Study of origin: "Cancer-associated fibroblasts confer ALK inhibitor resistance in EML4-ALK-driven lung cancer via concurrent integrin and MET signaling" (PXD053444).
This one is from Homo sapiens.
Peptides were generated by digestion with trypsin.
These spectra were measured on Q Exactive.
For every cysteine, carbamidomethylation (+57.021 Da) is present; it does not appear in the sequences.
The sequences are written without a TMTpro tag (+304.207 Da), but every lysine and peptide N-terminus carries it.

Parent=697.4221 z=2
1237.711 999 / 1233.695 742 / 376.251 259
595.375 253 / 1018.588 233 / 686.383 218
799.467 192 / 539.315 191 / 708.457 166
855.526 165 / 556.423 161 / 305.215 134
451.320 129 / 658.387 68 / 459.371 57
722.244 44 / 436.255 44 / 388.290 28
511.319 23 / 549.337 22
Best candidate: AYFLGSK - 99%
Modified residues: only the fixed ones
Chemical formula: C54[13C]14H106N10[15N]4O16
Intensity explained: 49%
Organism: Homo sapiens
Precursor neutral mass: 1392.830 Da
Order not fixed by the main ion series: G5-S6
Fragment assignments: 305.215: cleaved tag; 376.251: b1+; 451.320: y1+; 511.319: a2+; 539.315: b2+; 595.375: y3+; 658.387: a3+; 686.383: b3+; 708.457: y4+; 799.467: b4+; 855.526: y5+; 1018.588: y6+